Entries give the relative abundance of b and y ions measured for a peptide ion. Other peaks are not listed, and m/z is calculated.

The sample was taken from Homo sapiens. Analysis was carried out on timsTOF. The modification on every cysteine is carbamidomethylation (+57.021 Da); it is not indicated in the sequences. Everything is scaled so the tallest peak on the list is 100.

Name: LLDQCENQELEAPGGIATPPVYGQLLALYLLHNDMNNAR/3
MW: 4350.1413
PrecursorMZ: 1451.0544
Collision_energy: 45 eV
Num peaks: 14
605.28 48 y5
737.37 35 y12^2+
772.89 38 y13^2+
1060.04 69 y18^2+
1130.48 39 b9
1206.63 100 y21^2+
1243.56 36 b10
1257.15 23 y22^2+
1292.67 24 y23^2+
1377.72 51 y25^2+
1443.64 24 b12
1490.28 45 y28^2+
1554.80 47 y29^2+
1611.34 20 y30^2+

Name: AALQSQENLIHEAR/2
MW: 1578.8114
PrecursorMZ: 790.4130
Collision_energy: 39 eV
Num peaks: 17
256.17 52 b3
375.20 57 y3
384.22 55 b4
471.26 100 b5
512.26 29 y4
599.31 35 b6
625.34 29 y5
728.36 49 b7
738.43 13 y6
852.47 61 y7
955.48 29 b9
981.51 43 y8
1068.57 25 b10
1109.57 32 y9
1196.60 29 y10
1205.63 31 b11
1405.71 20 b13

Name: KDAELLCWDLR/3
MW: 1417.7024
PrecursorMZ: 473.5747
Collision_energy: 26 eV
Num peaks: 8
288.20 83 y2
403.23 100 y3
557.29 69 b5
589.31 57 y4
670.38 52 b6
749.34 57 y5
830.41 49 b7
862.42 43 y6

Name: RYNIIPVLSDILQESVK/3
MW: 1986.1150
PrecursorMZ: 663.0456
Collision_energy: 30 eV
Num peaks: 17
434.21 47 b3
485.30 100 b8^2+
547.30 35 b4
590.31 33 y5
660.38 95 b5
664.38 47 y12^2+
703.40 40 y6
816.48 38 y7
856.50 44 b7
931.51 27 y8
969.59 20 b8
1018.54 22 y9
1131.63 69 y10
1171.65 32 b10
1230.69 35 y11
1284.73 31 b11
1327.75 29 y12

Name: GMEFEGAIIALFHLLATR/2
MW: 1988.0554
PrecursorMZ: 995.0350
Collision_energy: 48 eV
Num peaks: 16
318.11 83 b3
347.20 81 y3
465.18 69 b4
573.37 32 y5
651.24 100 b6
710.43 34 y6
722.28 28 b7
835.37 57 b8
857.50 34 y7
948.45 98 b9
970.58 98 y8
1019.49 32 b10
1041.62 42 y9
1154.70 43 y10
1267.79 29 y11
1395.85 61 y13